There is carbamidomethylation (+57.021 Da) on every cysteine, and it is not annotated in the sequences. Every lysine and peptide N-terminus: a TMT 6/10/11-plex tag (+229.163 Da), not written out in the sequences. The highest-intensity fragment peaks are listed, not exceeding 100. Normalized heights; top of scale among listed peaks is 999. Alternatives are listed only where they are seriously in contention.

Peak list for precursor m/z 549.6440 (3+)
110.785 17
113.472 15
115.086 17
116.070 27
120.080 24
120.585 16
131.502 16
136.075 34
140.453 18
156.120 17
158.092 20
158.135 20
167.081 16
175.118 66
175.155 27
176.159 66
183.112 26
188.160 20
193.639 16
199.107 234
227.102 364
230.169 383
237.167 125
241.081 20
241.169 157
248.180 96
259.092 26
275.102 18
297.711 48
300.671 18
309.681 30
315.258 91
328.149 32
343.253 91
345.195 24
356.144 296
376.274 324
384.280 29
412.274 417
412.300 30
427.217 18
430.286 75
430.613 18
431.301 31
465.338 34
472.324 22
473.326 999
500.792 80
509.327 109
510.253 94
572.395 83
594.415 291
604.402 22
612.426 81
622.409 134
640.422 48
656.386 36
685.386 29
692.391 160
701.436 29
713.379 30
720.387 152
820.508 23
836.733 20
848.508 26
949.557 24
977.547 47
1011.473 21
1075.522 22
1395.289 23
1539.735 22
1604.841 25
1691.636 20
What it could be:
- LS(+79.97)PIPEEVPK (confident, 99%)
Mods: phosphorylation on S2
Calculated monoisotopic mass: 1645.9098 Da
Source protein: Remodeling and spacing factor 1 (RSF1, Q96T23)
Taxon: Homo sapiens
Observed mass: 1645.910 Da
Ion assignments: 376.274: y1 | 473.326: y2 | 237.167: y2++ | 572.395: y3 | 701.436: y4 | 343.253: b1 | 510.253: b2 | 720.387: b4 | 1075.522: b7 | 412.274: b2-H3PO4 | 509.327: b3-H3PO4 | 622.409: b4-H3PO4 | 848.508: b6-H3PO4 | 977.547: b7-H3PO4 | 315.258: a1 | 692.391: a4 | 199.107: int. PE-CO | 227.102: int. PE | 241.081: int. EE-H2O | 259.092: int. EE | 356.144: int. PEE | 230.169: cleaved tag

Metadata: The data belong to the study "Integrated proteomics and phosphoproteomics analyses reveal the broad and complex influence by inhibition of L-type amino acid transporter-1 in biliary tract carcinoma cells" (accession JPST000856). Species sampled: Homo sapiens. Recorded for this sample: strain: KKU-213; material: biliary tract cancer cells; extract: IMAC phosphopeptide enrichment. The enzyme used for digestion was trypsin. Mass spectrometer: Q Exactive.